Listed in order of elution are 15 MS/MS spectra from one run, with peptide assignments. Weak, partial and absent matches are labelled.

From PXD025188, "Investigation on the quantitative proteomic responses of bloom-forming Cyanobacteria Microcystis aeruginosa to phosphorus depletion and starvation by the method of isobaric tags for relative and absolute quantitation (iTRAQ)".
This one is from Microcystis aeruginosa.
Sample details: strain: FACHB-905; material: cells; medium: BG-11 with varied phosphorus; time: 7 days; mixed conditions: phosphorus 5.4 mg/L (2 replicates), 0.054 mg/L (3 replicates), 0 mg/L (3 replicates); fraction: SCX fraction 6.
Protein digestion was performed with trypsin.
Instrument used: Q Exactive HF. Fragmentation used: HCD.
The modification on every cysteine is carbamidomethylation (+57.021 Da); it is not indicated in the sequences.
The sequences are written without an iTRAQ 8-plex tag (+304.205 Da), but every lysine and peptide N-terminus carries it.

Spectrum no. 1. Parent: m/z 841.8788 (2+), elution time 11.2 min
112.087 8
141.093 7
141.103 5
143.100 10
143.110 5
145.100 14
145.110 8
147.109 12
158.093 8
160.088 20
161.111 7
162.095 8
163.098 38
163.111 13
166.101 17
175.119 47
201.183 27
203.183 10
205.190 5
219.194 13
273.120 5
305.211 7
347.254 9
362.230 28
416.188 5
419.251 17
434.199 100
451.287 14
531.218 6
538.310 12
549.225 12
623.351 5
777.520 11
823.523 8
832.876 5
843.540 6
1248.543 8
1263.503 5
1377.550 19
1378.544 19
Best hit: GGPNNCTGAN[+0.9840]GSDR at M+1
Estimated confidence: uncertain
Other contenders: none close
What each peak is:
112.087 8 R-NH3 immonium
141.093 7 ?
141.103 5 ?
143.100 10 ?
143.110 5 ?
145.100 14 ?
145.110 8 ?
147.109 12 ?
158.093 8 y1-NH3
160.088 20 ?
161.111 7 ?
162.095 8 ?
163.098 38 ?
163.111 13 ?
166.101 17 ?
175.119 47 y1
201.183 27 ?
203.183 10 ?
205.190 5 ?
219.194 13 ?
273.120 5 y2-NH3
305.211 7 intact tag
347.254 9 ?
362.230 28 b1
416.188 5 y4-H2O
419.251 17 b2
434.199 100 y4
451.287 14 ?
531.218 6 y5-H2O
538.310 12 ?
549.225 12 y5
623.351 5 ?
777.520 11 ?
823.523 8 ?
832.876 5 prec-NH3^2
843.540 6 ?
1248.543 8 b10
1263.503 5 y12
1377.550 19 ?
1378.544 19 ?

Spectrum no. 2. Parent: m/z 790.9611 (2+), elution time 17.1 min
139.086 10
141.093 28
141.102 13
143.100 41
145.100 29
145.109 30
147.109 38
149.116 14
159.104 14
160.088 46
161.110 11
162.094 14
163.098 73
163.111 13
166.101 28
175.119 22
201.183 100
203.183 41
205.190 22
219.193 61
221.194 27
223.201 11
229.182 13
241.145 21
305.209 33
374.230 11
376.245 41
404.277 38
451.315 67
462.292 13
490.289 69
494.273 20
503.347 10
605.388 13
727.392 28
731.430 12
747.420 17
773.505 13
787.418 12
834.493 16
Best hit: ANPAEAATVK at M+1
Estimated confidence: outside chance
Other contenders: none close
What each peak is:
139.086 10 ?
141.093 28 ?
141.102 13 ?
143.100 41 ?
145.100 29 ?
145.109 30 ?
147.109 38 ?
149.116 14 ?
159.104 14 ?
160.088 46 ?
161.110 11 ?
162.094 14 ?
163.098 73 ?
163.111 13 ?
166.101 28 ?
175.119 22 ?
201.183 100 ?
203.183 41 ?
205.190 22 ?
219.193 61 ?
221.194 27 ?
223.201 11 ?
229.182 13 ?
241.145 21 ?
305.209 33 ?
374.230 11 ?
376.245 41 b1
404.277 38 ?
451.315 67 y1
462.292 13 a2
490.289 69 b2
494.273 20 ?
503.347 10 ?
605.388 13 ?
727.392 28 ?
731.430 12 ?
747.420 17 ?
773.505 13 ?
787.418 12 b5
834.493 16 ?

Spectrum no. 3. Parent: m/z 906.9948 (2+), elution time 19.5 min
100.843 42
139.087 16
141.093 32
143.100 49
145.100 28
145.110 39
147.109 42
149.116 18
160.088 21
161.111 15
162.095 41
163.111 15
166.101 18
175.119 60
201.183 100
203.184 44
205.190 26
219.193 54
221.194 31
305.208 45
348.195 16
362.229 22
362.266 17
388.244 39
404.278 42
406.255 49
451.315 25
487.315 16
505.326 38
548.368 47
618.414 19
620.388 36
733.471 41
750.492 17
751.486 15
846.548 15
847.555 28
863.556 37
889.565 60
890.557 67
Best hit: TVIGEEN[+0.9840]ESPK at M+1
Estimated confidence: uncertain
Other contenders: TVIGEENESPK at M+2 - outside chance
What each peak is, taking the likeliest candidate:
100.843 42 ?
139.087 16 ?
141.093 32 ?
143.100 49 ?
145.100 28 ?
145.110 39 ?
147.109 42 ?
149.116 18 ?
160.088 21 ?
161.111 15 ?
162.095 41 ?
163.111 15 ?
166.101 18 ?
175.119 60 ?
201.183 100 ?
203.184 44 ?
205.190 26 ?
219.193 54 ?
221.194 31 ?
305.208 45 intact tag
348.195 16 ?
362.229 22 ?
362.266 17 ?
388.244 39 ?
404.278 42 ?
406.255 49 b1
451.315 25 y1
487.315 16 b2-H2O
505.326 38 b2
548.368 47 y2
618.414 19 b3
620.388 36 ?
733.471 41 ?
750.492 17 ?
751.486 15 ?
846.548 15 ?
847.555 28 ?
863.556 37 ?
889.565 60 ?
890.557 67 ?

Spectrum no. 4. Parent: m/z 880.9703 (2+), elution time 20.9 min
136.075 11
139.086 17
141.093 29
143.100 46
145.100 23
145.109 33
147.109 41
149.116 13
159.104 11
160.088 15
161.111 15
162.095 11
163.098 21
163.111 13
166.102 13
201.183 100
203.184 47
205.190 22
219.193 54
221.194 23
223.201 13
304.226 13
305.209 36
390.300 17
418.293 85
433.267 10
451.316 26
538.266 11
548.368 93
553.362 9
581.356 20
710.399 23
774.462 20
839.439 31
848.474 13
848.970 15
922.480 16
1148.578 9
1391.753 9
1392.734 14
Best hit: LYEEM[+15.9949]PEPK at M+1
Estimated confidence: secure
Other contenders: none close
Calculated monoisotopic mass: 1758.9323 Da; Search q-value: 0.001
What each peak is:
136.075 11 Y immonium
139.086 17 ?
141.093 29 ?
143.100 46 ?
145.100 23 ?
145.109 33 ?
147.109 41 ?
149.116 13 ?
159.104 11 ?
160.088 15 ?
161.111 15 ?
162.095 11 ?
163.098 21 ?
163.111 13 ?
166.102 13 ?
201.183 100 ?
203.184 47 ?
205.190 22 ?
219.193 54 ?
221.194 23 ?
223.201 13 ?
304.226 13 ?
305.209 36 intact tag
390.300 17 a1
418.293 85 b1
433.267 10 ?
451.316 26 y1
538.266 11 ?
548.368 93 y2
553.362 9 a2
581.356 20 b2
710.399 23 b3
774.462 20 y4
839.439 31 b4
848.474 13 prec-CH4SO^2
848.970 15 prec-CH4SO^2 M+1
922.480 16 b5-CH4SO
1148.578 9 b7-CH4SO
1391.753 9 ?
1392.734 14 ?

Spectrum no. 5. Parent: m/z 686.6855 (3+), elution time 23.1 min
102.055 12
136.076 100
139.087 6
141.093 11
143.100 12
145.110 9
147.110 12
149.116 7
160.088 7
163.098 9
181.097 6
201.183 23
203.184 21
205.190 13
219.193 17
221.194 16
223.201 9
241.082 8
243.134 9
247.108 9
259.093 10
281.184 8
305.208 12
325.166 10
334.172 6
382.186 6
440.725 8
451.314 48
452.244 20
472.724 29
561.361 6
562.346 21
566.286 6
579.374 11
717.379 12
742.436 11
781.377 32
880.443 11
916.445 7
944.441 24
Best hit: M[+15.9949]NTNYLEEYQK at M+1
Estimated confidence: secure
Other contenders: none close
Calculated monoisotopic mass: 2056.0397 Da; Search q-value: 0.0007
What each peak is:
102.055 12 E immonium
136.076 100 Y immonium
139.087 6 ?
141.093 11 ?
143.100 12 ?
145.110 9 ?
147.110 12 ?
149.116 7 ?
160.088 7 ?
163.098 9 ?
181.097 6 ?
201.183 23 ?
203.184 21 ?
205.190 13 ?
219.193 17 ?
221.194 16 ?
223.201 9 ?
241.082 8 internal EE-H2O
243.134 9 internal LE
247.108 9 ?
259.093 10 internal EE
281.184 8 ?
305.208 12 intact tag
325.166 10 ?
334.172 6 ?
382.186 6 ?
440.725 8 ?
451.314 48 y1
452.244 20 b1
472.724 29 ?
561.361 6 y2-H2O
562.346 21 y2-NH3
566.286 6 b2
579.374 11 y2
717.379 12 b4-CH4SO
742.436 11 y3
781.377 32 b4
880.443 11 b5-CH4SO
916.445 7 a5
944.441 24 b5

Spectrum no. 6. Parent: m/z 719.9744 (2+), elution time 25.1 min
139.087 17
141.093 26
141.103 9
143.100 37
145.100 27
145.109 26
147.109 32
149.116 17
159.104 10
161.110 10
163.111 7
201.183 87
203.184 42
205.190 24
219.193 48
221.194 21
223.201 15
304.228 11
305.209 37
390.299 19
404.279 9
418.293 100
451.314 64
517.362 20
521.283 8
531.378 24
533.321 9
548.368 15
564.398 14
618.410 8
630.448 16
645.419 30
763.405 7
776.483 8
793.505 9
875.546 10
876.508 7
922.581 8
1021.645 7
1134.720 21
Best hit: IIVYPPK at M+1
Estimated confidence: probable
Other contenders: none close
Calculated monoisotopic mass: 1436.9216 Da; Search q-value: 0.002
What each peak is:
139.087 17 ?
141.093 26 ?
141.103 9 ?
143.100 37 ?
145.100 27 ?
145.109 26 ?
147.109 32 ?
149.116 17 ?
159.104 10 ?
161.110 10 ?
163.111 7 ?
201.183 87 ?
203.184 42 ?
205.190 24 ?
219.193 48 ?
221.194 21 ?
223.201 15 ?
304.228 11 ?
305.209 37 intact tag
390.299 19 a1
404.279 9 ?
418.293 100 b1
451.314 64 y1
517.362 20 ?
521.283 8 ?
531.378 24 b2
533.321 9 ?
548.368 15 y2
564.398 14 ?
618.410 8 ?
630.448 16 b3
645.419 30 y3
763.405 7 ?
776.483 8 ?
793.505 9 b4
875.546 10 ?
876.508 7 ?
922.581 8 ?
1021.645 7 ?
1134.720 21 ?

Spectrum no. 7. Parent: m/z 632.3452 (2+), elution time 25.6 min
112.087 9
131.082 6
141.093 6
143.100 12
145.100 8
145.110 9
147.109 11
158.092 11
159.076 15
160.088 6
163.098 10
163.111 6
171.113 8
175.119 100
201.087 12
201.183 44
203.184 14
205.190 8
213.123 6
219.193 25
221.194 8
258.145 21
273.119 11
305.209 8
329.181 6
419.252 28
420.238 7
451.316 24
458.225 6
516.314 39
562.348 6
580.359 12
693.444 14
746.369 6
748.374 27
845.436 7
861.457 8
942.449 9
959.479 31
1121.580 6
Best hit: NVDN[+0.9840]LLDR
Estimated confidence: secure
Other contenders: none close
Calculated monoisotopic mass: 1262.6773 Da; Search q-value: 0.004
What each peak is:
112.087 9 R-NH3 immonium
131.082 6 ?
141.093 6 ?
143.100 12 ?
145.100 8 ?
145.110 9 ?
147.109 11 ?
158.092 11 y1-NH3
159.076 15 ?
160.088 6 ?
163.098 10 ?
163.111 6 ?
171.113 8 ?
175.119 100 y1
201.087 12 ?
201.183 44 ?
203.184 14 ?
205.190 8 ?
213.123 6 ?
219.193 25 ?
221.194 8 ?
258.145 21 ?
273.119 11 y2-NH3
305.209 8 ?
329.181 6 ?
419.252 28 b1
420.238 7 ?
451.316 24 ?
458.225 6 ?
516.314 39 y4
562.348 6 ?
580.359 12 ?
693.444 14 ?
746.369 6 y6
748.374 27 b4
845.436 7 y7
861.457 8 b5
942.449 9 ?
959.479 31 ?
1121.580 6 ?

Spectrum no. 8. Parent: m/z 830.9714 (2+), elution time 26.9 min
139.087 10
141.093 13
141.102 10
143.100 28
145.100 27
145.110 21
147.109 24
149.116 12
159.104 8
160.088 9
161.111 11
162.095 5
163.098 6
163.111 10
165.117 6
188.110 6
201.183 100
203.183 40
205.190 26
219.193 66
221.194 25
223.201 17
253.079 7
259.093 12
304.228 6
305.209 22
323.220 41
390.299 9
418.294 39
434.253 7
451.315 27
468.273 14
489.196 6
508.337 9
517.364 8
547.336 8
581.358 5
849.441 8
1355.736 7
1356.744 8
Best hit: LVCGDVGFGK at M+1
Estimated confidence: favoured
Other contenders: none close
What each peak is:
139.087 10 ?
141.093 13 ?
141.102 10 ?
143.100 28 ?
145.100 27 ?
145.110 21 ?
147.109 24 ?
149.116 12 ?
159.104 8 ?
160.088 9 ?
161.111 11 ?
162.095 5 ?
163.098 6 ?
163.111 10 ?
165.117 6 ?
188.110 6 ?
201.183 100 ?
203.183 40 ?
205.190 26 ?
219.193 66 ?
221.194 25 ?
223.201 17 ?
253.079 7 ?
259.093 12 ?
304.228 6 ?
305.209 22 intact tag
323.220 41 ?
390.299 9 a1
418.294 39 b1
434.253 7 ?
451.315 27 y1
468.273 14 ?
489.196 6 ?
508.337 9 y2
517.364 8 b2
547.336 8 ?
581.358 5 ?
849.441 8 b5
1355.736 7 ?
1356.744 8 ?

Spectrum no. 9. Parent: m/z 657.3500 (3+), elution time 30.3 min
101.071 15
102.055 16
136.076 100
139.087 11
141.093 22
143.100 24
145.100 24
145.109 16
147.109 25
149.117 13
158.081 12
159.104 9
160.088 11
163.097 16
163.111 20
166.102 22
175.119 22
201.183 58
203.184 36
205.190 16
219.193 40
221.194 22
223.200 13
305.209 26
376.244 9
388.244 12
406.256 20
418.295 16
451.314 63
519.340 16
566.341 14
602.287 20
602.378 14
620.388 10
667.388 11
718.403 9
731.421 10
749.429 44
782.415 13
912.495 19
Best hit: TITEYFQDTDK at M+1
Estimated confidence: secure
Other contenders: none close
Calculated monoisotopic mass: 1968.0301 Da; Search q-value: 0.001
What each peak is:
101.071 15 Q immonium
102.055 16 E immonium
136.076 100 Y immonium
139.087 11 ?
141.093 22 ?
143.100 24 ?
145.100 24 ?
145.109 16 ?
147.109 25 ?
149.117 13 ?
158.081 12 ?
159.104 9 ?
160.088 11 ?
163.097 16 ?
163.111 20 ?
166.102 22 ?
175.119 22 ?
201.183 58 ?
203.184 36 ?
205.190 16 ?
219.193 40 ?
221.194 22 ?
223.200 13 ?
305.209 26 intact tag
376.244 9 ?
388.244 12 ?
406.256 20 b1
418.295 16 ?
451.314 63 y1
519.340 16 b2
566.341 14 y2
602.287 20 y7-NH3^2
602.378 14 b3-H2O
620.388 10 b3
667.388 11 y3
718.403 9 ?
731.421 10 b4-H2O
749.429 44 b4
782.415 13 y4
912.495 19 b5

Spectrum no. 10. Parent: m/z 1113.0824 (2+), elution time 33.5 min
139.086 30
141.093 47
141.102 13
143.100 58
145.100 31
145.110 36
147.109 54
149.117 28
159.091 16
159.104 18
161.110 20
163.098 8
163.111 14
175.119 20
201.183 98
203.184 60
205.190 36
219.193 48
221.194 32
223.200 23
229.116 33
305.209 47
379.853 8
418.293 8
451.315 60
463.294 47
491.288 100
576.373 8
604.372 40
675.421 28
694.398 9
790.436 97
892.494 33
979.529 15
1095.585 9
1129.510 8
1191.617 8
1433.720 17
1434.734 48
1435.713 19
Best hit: WLADPGWNSPTGGEK at M+2
Estimated confidence: secure
Other contenders: none close
Calculated monoisotopic mass: 2222.1581 Da; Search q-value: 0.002
What each peak is:
139.086 30 ?
141.093 47 ?
141.102 13 ?
143.100 58 ?
145.100 31 ?
145.110 36 ?
147.109 54 ?
149.117 28 ?
159.091 16 W immonium
159.104 18 ?
161.110 20 ?
163.098 8 ?
163.111 14 ?
175.119 20 ?
201.183 98 ?
203.184 60 ?
205.190 36 ?
219.193 48 ?
221.194 32 ?
223.200 23 ?
229.116 33 ?
305.209 47 intact tag
379.853 8 ?
418.293 8 ?
451.315 60 y1
463.294 47 a1
491.288 100 b1
576.373 8 a2
604.372 40 b2
675.421 28 ?
694.398 9 y4
790.436 97 b4
892.494 33 y6
979.529 15 y7
1095.585 9 ?
1129.510 8 ?
1191.617 8 ?
1433.720 17 y11
1434.734 48 y11 M+1
1435.713 19 ?

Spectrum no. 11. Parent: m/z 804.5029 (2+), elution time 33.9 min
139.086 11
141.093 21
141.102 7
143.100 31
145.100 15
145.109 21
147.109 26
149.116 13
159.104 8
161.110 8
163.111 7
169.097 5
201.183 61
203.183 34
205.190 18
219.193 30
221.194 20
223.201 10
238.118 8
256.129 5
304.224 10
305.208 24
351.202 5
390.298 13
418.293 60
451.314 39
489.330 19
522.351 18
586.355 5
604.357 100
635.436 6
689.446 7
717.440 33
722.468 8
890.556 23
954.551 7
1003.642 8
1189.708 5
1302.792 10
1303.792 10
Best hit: LADLPASLAK at M+1
Estimated confidence: secure
Other contenders: none close
Calculated monoisotopic mass: 1605.9915 Da; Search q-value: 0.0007
What each peak is:
139.086 11 ?
141.093 21 ?
141.102 7 internal PA-CO
143.100 31 ?
145.100 15 ?
145.109 21 ?
147.109 26 ?
149.116 13 ?
159.104 8 ?
161.110 8 ?
163.111 7 ?
169.097 5 internal PA
201.183 61 ?
203.183 34 ?
205.190 18 ?
219.193 30 ?
221.194 20 ?
223.201 10 ?
238.118 8 internal PAS-H2O
256.129 5 internal PAS
304.224 10 ?
305.208 24 intact tag
351.202 5 ?
390.298 13 a1
418.293 60 b1
451.314 39 y1
489.330 19 b2
522.351 18 y2
586.355 5 ?
604.357 100 b3
635.436 6 y3
689.446 7 a4
717.440 33 b4
722.468 8 y4
890.556 23 y6
954.551 7 b7-H2O
1003.642 8 y7
1189.708 5 y9
1302.792 10 ?
1303.792 10 ?

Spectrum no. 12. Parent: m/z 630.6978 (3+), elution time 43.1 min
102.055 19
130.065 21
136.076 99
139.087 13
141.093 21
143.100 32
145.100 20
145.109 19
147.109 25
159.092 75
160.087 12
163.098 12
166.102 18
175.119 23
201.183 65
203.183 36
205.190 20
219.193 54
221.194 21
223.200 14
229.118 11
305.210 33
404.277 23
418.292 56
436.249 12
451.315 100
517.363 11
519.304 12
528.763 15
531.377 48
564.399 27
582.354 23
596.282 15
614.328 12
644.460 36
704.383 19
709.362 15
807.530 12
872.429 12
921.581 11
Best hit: LLLYNAWEMK at M+1
Estimated confidence: secure
Other contenders: none close
Calculated monoisotopic mass: 1888.0742 Da; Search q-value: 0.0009
What each peak is:
102.055 19 E immonium
130.065 21 ?
136.076 99 Y immonium
139.087 13 ?
141.093 21 ?
143.100 32 ?
145.100 20 ?
145.109 19 ?
147.109 25 ?
159.092 75 W immonium
160.087 12 ?
163.098 12 ?
166.102 18 ?
175.119 23 ?
201.183 65 ?
203.183 36 ?
205.190 20 ?
219.193 54 ?
221.194 21 ?
223.200 14 ?
229.118 11 ?
305.210 33 intact tag
404.277 23 ?
418.292 56 b1
436.249 12 ?
451.315 100 y1
517.363 11 ?
519.304 12 ?
528.763 15 ?
531.377 48 b2
564.399 27 ?
582.354 23 y2
596.282 15 ?
614.328 12 ?
644.460 36 b3
704.383 19 ?
709.362 15 ?
807.530 12 b4
872.429 12 ?
921.581 11 ?

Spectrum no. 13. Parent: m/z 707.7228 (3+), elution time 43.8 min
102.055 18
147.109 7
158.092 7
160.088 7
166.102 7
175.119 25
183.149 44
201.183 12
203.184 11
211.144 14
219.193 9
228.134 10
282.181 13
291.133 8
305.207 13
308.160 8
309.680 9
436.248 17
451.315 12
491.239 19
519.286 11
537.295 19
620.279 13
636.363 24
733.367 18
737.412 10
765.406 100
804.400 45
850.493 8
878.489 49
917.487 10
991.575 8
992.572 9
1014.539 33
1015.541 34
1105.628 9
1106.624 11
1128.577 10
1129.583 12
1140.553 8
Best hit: MTVELINPIAIEQGMR at M+2
Estimated confidence: secure
Other contenders: none close
Calculated monoisotopic mass: 2118.1484 Da; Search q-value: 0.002
What each peak is:
102.055 18 E immonium
147.109 7 ?
158.092 7 y1-NH3
160.088 7 ?
166.102 7 ?
175.119 25 y1
183.149 44 internal PI-CO
201.183 12 ?
203.184 11 ?
211.144 14 internal PI
219.193 9 ?
228.134 10 internal IN
282.181 13 internal PIA
291.133 8 ?
305.207 13 ?
308.160 8 ?
309.680 9 ?
436.248 17 b1
451.315 12 ?
491.239 19 y4
519.286 11 b2-H2O
537.295 19 b2
620.279 13 y5
636.363 24 b3
733.367 18 y6
737.412 10 a4
765.406 100 b4
804.400 45 y7
850.493 8 a5
878.489 49 b5
917.487 10 y8
991.575 8 b6
992.572 9 b6 M+1
1014.539 33 y9
1015.541 34 y9 M+1
1105.628 9 b7
1106.624 11 b7 M+1
1128.577 10 y10
1129.583 12 y10 M+1
1140.553 8 ?

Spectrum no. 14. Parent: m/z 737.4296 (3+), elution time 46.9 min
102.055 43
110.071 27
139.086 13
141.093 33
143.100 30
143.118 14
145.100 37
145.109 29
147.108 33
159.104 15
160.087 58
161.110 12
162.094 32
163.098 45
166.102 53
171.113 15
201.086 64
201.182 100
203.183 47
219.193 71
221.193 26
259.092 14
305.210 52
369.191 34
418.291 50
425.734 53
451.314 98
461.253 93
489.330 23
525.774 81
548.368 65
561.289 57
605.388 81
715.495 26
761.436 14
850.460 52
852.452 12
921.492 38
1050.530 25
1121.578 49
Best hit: GM[+15.9949]DLLAEAVAVTLGPK at M+1
Estimated confidence: probable
Other contenders: none close
Calculated monoisotopic mass: 2208.2649 Da; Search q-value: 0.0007
What each peak is:
102.055 43 E immonium
110.071 27 ?
139.086 13 ?
141.093 33 ?
143.100 30 ?
143.118 14 ?
145.100 37 ?
145.109 29 ?
147.108 33 ?
159.104 15 ?
160.087 58 ?
161.110 12 ?
162.094 32 ?
163.098 45 ?
166.102 53 ?
171.113 15 ?
201.086 64 ?
201.182 100 ?
203.183 47 ?
219.193 71 ?
221.193 26 ?
259.092 14 ?
305.210 52 intact tag
369.191 34 ?
418.291 50 ?
425.734 53 ?
451.314 98 y1
461.253 93 ?
489.330 23 ?
525.774 81 ?
548.368 65 y2
561.289 57 ?
605.388 81 y3
715.495 26 ?
761.436 14 ?
850.460 52 b5
852.452 12 ?
921.492 38 b6
1050.530 25 b7
1121.578 49 b8

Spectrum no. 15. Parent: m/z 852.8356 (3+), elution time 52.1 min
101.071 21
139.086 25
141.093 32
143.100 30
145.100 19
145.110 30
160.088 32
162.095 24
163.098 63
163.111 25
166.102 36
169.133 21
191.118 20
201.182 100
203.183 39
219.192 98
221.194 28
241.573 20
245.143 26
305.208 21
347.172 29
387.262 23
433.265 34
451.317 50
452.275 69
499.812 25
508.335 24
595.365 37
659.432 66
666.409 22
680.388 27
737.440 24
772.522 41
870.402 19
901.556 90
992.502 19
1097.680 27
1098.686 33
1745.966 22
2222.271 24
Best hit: QILIEPVFAQFVQAASGK at M+2
Estimated confidence: secure
Other contenders: none close
Calculated monoisotopic mass: 2553.4780 Da; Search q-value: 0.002
What each peak is:
101.071 21 Q immonium
139.086 25 ?
141.093 32 ?
143.100 30 ?
145.100 19 ?
145.110 30 ?
160.088 32 ?
162.095 24 ?
163.098 63 ?
163.111 25 ?
166.102 36 ?
169.133 21 ?
191.118 20 ?
201.182 100 ?
203.183 39 ?
219.192 98 ?
221.194 28 ?
241.573 20 ?
245.143 26 ?
305.208 21 intact tag
347.172 29 ?
387.262 23 ?
433.265 34 b1
451.317 50 y1
452.275 69 ?
499.812 25 ?
508.335 24 y2
595.365 37 y3
659.432 66 b3
666.409 22 y4
680.388 27 ?
737.440 24 y5
772.522 41 b4
870.402 19 ?
901.556 90 b5
992.502 19 ?
1097.680 27 b7
1098.686 33 b7 M+1
1745.966 22 ?
2222.271 24 ?